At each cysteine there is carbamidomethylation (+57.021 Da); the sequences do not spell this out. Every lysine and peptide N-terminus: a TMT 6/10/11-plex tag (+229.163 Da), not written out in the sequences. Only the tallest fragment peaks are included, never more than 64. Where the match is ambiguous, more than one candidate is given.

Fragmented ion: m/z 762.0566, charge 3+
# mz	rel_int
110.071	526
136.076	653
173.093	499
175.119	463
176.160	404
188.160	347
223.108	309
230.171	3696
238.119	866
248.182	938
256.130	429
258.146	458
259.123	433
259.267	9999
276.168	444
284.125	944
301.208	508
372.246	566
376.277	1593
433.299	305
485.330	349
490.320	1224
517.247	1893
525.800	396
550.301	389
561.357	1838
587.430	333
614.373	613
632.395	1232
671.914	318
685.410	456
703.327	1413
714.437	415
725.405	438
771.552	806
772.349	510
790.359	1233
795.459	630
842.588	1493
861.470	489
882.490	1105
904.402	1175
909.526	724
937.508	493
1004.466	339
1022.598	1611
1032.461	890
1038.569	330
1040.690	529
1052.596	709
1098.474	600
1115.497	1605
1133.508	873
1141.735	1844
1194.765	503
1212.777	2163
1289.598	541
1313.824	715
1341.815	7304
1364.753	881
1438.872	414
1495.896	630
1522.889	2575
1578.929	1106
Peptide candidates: {"GDDWSNQTVGISYAANK": "almost certain"}
Modifications: only the fixed ones | Formula: C94[13C]8H156N24[15N]2O33 | Precursor mass error: -2.5 ppm | Intensity explained: 33% | Cleavages seen: 14 of 16 | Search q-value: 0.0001 | Source protein: DegV domain-containing protein YitS (yitS, P70945) | Measured neutral mass: 2283.148 Da | Order taken from the database: G1-D3
Interpreted peaks: 136.08: imm(Y); 230.17: whole tag; 258.15: int. TVG; 376.28: y1; 490.32: y2; 517.25: b3; 561.36: y3; 632.40: y4; 703.33: b4; 772.35: b5-H2O; 790.36: b5; 795.46: y5; 882.49: y6; 904.40: b6; 1004.47: a7; 1032.46: b7; 1052.60: y8; 1115.50: b8-H2O; 1133.51: b8; 1289.60: b10
Apparently also in the isolation window: AAIEALGYEK, charge 2, m/z 761.95; its peaks: 372.25: b2; 485.33: b3; 614.37: b4; 685.41: b5; 725.41: y4; 909.53: y6; 1038.57: y7

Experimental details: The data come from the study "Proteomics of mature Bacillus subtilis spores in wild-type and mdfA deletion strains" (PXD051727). Organism: Bacillus subtilis PY79. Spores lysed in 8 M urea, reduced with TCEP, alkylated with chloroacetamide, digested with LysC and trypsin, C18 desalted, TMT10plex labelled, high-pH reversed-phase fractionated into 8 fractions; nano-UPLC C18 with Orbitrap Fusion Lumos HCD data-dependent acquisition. Conditions of this sample: strain: PY79; material: mature spores; extract: high pH reversed-phase peptide fraction; fraction: 4. Digest: trypsin.